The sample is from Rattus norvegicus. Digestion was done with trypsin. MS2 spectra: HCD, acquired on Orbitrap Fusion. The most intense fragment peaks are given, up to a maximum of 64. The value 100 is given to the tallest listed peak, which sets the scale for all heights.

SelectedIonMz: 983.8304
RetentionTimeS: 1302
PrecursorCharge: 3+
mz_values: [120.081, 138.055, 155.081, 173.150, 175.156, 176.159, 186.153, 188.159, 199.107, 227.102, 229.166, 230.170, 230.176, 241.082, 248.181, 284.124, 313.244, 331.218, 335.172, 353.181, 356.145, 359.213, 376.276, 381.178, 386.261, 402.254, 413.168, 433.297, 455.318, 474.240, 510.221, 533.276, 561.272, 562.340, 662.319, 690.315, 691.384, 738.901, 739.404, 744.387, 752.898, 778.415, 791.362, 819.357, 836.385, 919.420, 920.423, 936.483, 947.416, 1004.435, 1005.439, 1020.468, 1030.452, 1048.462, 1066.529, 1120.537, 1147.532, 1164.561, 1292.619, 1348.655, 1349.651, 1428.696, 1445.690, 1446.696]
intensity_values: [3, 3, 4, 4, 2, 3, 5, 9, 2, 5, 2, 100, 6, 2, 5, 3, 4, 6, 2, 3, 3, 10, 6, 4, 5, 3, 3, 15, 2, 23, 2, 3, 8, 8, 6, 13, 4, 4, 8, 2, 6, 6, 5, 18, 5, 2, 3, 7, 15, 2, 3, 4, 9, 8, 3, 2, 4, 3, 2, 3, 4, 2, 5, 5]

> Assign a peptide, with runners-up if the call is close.
[+229.1629]-EDSEEQTVK[+229.1629]PGPEEGTSEEGK[+229.1629]
Chance of being right: 99%

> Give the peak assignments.
int. PG	155.081
int. PE-CO	199.107
int. PE	227.102
whole tag	230.170
int. GPE	284.124
a1+	331.218
int. PEE	356.145
b1+	359.213
y1+	376.276
int. PGPE	381.178
int. GPEE	413.168
y2+	433.297
int. K[+229.1629]P	455.318
b2+	474.240
int. PGPEE	510.221
b3+	561.272
y3+	562.340
a4+	662.319
b4+	690.315
y4+	691.384
b9-NH3++	744.387
b9++	752.898
y5+	778.415
a5+	791.362
b5+	819.357
a6+	919.420
y7+	936.483
b6+	947.416
a7+	1020.468
b7-H2O+	1030.452
b7+	1048.462
b8+	1147.532
y11+	1348.655
y11+ 13C	1349.651
y12+	1445.690
y12+ 13C	1446.696

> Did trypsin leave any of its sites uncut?
It has none.